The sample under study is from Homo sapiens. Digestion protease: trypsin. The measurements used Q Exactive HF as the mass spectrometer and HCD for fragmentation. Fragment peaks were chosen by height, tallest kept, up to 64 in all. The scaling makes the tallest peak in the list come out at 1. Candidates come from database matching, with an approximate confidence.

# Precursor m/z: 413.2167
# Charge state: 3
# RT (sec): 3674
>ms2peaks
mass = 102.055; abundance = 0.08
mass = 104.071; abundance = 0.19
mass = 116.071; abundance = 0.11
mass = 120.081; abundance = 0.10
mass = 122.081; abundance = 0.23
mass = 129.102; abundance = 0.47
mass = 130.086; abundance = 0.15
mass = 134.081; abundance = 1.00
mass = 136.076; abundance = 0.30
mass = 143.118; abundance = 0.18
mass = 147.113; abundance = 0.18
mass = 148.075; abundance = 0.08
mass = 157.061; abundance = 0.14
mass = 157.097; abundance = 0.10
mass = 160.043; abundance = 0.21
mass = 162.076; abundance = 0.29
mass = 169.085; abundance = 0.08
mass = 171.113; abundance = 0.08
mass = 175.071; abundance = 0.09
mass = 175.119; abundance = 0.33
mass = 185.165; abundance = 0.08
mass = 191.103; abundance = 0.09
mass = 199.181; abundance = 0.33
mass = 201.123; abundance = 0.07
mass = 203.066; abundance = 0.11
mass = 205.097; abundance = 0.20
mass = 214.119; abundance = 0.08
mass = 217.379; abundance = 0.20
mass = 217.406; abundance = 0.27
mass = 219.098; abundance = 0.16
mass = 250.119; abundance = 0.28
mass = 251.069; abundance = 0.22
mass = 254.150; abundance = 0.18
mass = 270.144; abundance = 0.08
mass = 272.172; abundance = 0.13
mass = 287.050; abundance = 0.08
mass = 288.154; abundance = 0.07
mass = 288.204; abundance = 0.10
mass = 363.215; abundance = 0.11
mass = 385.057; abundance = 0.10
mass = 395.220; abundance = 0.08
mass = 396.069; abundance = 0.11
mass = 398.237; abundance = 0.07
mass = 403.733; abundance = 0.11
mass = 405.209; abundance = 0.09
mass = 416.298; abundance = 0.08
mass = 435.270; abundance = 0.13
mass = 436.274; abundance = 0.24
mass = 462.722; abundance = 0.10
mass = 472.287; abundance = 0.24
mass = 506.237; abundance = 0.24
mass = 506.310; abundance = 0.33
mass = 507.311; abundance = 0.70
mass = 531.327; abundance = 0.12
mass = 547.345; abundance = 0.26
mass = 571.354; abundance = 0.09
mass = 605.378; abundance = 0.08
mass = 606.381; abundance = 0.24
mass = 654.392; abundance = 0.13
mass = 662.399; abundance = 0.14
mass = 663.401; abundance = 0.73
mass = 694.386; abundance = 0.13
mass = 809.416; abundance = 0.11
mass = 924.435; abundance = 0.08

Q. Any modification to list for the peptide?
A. No modification to report.

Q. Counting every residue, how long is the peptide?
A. Number of residues: 10.

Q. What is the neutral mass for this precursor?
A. The calculation (m/z − 1.00728) × 3 returns 1236.628 Da.

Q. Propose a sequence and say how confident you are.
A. {"LLSDDYDRIK": "90%"}

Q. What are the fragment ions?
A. y1 (147.113), y3 (416.298), y4 (531.327), y5 (694.386), y6 (809.416), y6 2+ (405.209), y7 (924.435), y7 2+ (462.722), y8 2+ (506.237), y1-H2O (129.102), y1-NH3 (130.086), a2 (199.181), imm. Y (136.076)

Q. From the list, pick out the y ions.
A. y1, y3, y4, y5, y6, y7 and y8.

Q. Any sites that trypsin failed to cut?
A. 1 missed: after R8.

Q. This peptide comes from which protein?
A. Probable ATP-dependent RNA helicase DDX60-like (DDX60L, Q5H9U9), residues 492 to 501.

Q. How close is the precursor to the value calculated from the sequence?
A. Calc. m/z 413.2189, error -5.4 ppm.